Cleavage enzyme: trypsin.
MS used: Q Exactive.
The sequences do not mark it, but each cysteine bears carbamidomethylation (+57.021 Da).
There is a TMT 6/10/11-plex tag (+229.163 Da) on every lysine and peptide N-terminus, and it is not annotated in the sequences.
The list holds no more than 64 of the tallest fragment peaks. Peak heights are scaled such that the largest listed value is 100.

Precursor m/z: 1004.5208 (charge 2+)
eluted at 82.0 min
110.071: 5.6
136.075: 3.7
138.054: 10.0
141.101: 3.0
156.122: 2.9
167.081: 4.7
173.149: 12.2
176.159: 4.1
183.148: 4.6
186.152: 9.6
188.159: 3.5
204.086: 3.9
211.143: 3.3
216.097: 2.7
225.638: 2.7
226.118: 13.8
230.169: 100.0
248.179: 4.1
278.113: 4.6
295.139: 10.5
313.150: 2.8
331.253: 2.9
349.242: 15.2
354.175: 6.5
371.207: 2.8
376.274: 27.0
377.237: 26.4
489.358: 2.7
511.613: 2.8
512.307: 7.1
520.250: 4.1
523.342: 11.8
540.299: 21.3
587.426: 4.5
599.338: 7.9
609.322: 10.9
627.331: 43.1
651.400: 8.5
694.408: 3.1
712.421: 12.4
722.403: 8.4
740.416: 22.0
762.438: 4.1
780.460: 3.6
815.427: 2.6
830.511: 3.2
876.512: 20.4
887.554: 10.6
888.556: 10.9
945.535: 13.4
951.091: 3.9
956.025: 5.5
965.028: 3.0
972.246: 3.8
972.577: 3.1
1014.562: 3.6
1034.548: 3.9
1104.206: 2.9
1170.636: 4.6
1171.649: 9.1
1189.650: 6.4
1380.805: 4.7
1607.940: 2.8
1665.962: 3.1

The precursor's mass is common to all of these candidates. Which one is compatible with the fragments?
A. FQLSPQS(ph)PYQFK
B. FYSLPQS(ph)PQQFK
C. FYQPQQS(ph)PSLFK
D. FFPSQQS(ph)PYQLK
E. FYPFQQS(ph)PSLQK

(B)

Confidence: 99%
Ions assigned: {"y1+": 376.27, "y2+": 523.34, "y3+": 651.40, "y5+": 876.51, "b1+": 377.24, "b2+": 540.30, "b3+": 627.33, "b4+": 740.42, "y4-NH3+": 762.44, "y6-H3PO4+": 945.54, "y8-H3PO4+": 1170.64, "b3-H2O+": 609.32, "b4-H2O+": 722.40, "b7-H3PO4+": 1034.55, "a1+": 349.24, "a2+": 512.31, "a3+": 599.34, "a4+": 712.42, "internal-LP-CO": 183.15, "internal-LP": 211.14, "internal-PQ": 226.12, "internal-PQQ": 354.18, "imm(Y)": 136.08, "cleaved tag": 230.17}